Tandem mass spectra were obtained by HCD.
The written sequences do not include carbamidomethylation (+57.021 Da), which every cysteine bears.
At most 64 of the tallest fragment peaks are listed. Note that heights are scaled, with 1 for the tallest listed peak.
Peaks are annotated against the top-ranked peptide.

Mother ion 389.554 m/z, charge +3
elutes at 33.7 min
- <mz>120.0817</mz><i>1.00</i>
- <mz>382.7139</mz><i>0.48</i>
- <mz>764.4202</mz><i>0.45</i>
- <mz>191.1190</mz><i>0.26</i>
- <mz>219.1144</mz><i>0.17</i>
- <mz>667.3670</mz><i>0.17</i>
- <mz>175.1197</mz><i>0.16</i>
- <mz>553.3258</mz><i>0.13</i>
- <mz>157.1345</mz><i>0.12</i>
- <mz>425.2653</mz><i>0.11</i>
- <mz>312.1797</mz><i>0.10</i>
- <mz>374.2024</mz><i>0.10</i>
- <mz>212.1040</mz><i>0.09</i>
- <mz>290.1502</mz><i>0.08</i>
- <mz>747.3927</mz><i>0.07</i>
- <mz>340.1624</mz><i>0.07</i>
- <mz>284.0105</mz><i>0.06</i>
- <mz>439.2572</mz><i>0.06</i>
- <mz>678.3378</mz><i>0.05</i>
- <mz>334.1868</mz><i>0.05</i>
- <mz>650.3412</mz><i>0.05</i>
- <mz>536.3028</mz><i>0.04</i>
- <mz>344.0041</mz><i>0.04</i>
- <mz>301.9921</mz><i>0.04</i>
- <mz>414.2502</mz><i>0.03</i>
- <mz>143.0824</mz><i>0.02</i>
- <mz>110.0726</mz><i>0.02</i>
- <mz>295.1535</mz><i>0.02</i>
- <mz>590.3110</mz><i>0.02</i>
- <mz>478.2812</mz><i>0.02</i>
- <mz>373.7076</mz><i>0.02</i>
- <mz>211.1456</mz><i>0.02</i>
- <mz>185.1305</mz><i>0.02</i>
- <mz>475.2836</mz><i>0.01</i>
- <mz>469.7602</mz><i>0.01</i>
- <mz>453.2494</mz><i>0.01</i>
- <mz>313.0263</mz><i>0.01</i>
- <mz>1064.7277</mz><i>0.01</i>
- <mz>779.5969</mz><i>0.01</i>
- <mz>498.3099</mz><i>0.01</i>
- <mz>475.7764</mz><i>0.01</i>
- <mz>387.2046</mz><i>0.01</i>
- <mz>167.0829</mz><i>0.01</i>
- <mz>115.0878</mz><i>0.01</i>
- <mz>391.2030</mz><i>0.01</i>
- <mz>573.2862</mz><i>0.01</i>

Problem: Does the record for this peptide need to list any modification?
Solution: No, none to report.

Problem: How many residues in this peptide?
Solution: 10 residues long.

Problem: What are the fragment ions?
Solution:
mz,ion
110.0726,imm(H)
115.0878,int(AA-28)
120.0817,imm(F)
143.0824,int(AA)
157.1345,int(AL-28)
175.1197,y1
185.1305,int(AL)
191.1190,a2
211.1456,int(LP)
212.1040,int(PN)
219.1144,b2
290.1502,b3
295.1535,y2-17
312.1797,y2
334.1868,y5^2+
340.1624,int(PNQ)
374.2024,y6-17^2+
382.7139,y6^2+
425.2653,y3
439.2572,y7^2+
453.2494,int(LPNQ)
553.3258,y4
590.3110,int(PNQLH)
650.3412,y5-17
667.3670,y5
747.3927,y6-17
764.4202,y6

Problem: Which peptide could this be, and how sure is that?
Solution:
- FAALPNQLHR (0.99)

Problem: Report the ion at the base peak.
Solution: m/z 120.0817 = imm(F); the immonium ion of phenylalanine.

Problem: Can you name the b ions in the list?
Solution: b2 and b3.

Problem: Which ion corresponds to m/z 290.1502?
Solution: The ion observed at m/z 290.1502 is b3. It represents the first 3 residues (FAA), charge 1+.

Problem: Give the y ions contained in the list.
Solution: y1, y2, y3, y4, y5, y6 and y7.